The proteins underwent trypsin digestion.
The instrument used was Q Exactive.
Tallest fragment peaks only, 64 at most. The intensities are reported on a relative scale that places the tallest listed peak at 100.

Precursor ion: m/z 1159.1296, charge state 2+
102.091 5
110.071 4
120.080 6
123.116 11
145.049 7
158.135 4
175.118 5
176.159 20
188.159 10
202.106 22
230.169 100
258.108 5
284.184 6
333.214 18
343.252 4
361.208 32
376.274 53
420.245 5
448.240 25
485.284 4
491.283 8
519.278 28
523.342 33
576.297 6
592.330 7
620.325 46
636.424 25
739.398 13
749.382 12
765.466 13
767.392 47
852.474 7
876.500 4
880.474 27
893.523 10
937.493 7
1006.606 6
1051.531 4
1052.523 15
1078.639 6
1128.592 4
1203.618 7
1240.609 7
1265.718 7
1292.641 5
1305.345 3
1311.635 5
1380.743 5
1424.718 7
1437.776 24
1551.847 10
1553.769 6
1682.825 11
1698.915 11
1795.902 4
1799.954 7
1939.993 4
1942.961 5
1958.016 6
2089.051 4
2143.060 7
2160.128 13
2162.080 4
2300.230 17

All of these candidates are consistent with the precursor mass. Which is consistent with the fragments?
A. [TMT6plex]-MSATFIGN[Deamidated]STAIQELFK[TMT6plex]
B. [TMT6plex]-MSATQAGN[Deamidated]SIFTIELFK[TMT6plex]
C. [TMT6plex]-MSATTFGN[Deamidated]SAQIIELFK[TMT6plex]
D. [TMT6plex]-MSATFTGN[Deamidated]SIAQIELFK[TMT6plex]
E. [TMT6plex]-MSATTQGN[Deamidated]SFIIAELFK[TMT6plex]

[TMT6plex]-MSATFIGN[Deamidated]STAIQELFK[TMT6plex], candidate A.

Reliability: confident
Assignments: {"120.080": "F immonium", "230.169": "tag ion", "258.108": "internal QE", "333.214": "a1", "361.208": "b1", "376.274": "y1", "420.245": "a2", "448.240": "b2", "491.283": "a3", "519.278": "b3", "523.342": "y2", "592.330": "a4", "620.325": "b4", "636.424": "y3", "739.398": "a5", "749.382": "b5-H2O", "765.466": "y4", "767.392": "b5", "852.474": "a6", "876.500": "y5-NH3", "880.474": "b6", "893.523": "y5", "937.493": "b7", "1006.606": "y6", "1052.523": "b8", "1240.609": "b10", "1265.718": "y9", "1311.635": "b11", "1380.743": "y10", "1424.718": "b12", "1437.776": "y11", "1939.993": "y16-NH3"}